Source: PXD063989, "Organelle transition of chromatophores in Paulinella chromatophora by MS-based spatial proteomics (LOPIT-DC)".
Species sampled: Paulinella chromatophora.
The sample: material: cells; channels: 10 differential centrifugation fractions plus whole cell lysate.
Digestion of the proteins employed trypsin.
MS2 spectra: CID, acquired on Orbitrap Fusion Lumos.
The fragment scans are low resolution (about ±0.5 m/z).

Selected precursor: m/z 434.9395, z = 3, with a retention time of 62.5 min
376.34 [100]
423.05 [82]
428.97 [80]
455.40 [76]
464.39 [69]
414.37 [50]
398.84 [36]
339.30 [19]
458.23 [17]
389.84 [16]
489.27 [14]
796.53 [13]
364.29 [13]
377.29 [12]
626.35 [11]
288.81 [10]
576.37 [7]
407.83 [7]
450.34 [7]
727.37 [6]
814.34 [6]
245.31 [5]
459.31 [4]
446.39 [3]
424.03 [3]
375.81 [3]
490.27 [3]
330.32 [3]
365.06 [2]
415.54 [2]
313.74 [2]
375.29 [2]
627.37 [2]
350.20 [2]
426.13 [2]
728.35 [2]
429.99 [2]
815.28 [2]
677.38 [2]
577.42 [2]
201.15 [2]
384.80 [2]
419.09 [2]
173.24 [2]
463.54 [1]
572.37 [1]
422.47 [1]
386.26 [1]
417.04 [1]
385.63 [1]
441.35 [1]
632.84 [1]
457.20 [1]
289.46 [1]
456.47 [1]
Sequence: [TMT6plex]-LDPATSIK[TMT6plex]
ID confidence: 99%
Calculated mass: 1301.7960 Da; Error: +0.5 ppm; Matched intensity: 89%; Cleavages seen: 5 of 7; Residues the ladder does not order: L1-D2, P3-A4
Labelled peaks: {"245.31": "y_2 2+", "288.81": "y_3 2+", "313.74": "b_4 2+", "330.32": "y_4-H2O 2+", "339.30": "y_4 2+", "364.29": "b_5 2+", "376.34": "y_1", "377.29": "y_1 isotope", "398.84": "b_6-H2O 2+", "407.83": "b_6 2+", "414.37": "y_6-H2O 2+", "423.05": "y_6 2+", "428.97": "p-H2O 3+", "455.40": "b_7-H2O 2+", "458.23": "b_2", "459.31": "b_2 isotope", "464.39": "b_7 2+", "489.27": "y_2", "490.27": "y_2 isotope", "576.37": "y_3", "577.42": "y_3 isotope", "626.35": "b_4", "627.37": "b_4 isotope", "677.38": "y_4", "727.37": "b_5", "728.35": "b_5 isotope", "814.34": "b_6", "815.28": "b_6 isotope"}